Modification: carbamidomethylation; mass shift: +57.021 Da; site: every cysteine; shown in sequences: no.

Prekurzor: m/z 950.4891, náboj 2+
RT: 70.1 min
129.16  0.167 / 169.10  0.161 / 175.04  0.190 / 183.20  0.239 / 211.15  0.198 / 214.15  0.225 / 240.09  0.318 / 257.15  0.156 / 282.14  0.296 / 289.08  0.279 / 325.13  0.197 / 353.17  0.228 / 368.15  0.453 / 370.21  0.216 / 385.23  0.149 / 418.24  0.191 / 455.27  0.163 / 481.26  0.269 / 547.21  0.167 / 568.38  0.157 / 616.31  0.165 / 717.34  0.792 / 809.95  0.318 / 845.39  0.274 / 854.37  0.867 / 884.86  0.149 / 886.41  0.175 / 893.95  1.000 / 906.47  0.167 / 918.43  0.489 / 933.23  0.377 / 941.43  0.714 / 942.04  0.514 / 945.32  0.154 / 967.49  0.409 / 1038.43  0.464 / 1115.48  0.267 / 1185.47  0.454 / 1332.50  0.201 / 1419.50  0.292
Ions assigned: 175.04 is y1 +R | 289.08 is y3 +GG | 418.24 is y4 +E | 547.21 is y5 +E | 717.34 is y7 +GL | 854.37 is y8 +H | 967.49 is y9 +L | 1038.43 is y10 +A | 1185.47 is y11 +F | 1332.50 is y12 +F | 809.95 is y15 2+ +AQS | 893.95 is y17 2+ +PA | 211.15 is b2 +LP | 282.14 is b3 +A | 353.17 is b4 +A | 481.26 is b5 +Q | 568.38 is b6 +S | 214.15 is y2-H2O | 884.86 is y17-H2O 2+ | 845.39 is b8-NH3 | 183.20 is a2 | 325.13 is a4 | 941.43 is precursor-H2O 2+
Best match: LPAAQSFFALHGLEEGGR 99%
Elemental formula: C86H130N24O25
Calculated monoisotopic mass: 1898.9639 Da
Mass error: -0.1 ppm
Explained intensity: 65%
Bonds covered: 15 of 17
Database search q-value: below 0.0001
Precursor neutral mass: 1898.964 Da

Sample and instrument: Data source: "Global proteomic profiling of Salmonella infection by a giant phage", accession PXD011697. Sample origin: Salmonella phage SPN3US. enzyme=trypsin. Recorded on Orbitrap Fusion Lumos. The fragment scans are low resolution (about ±0.5 m/z).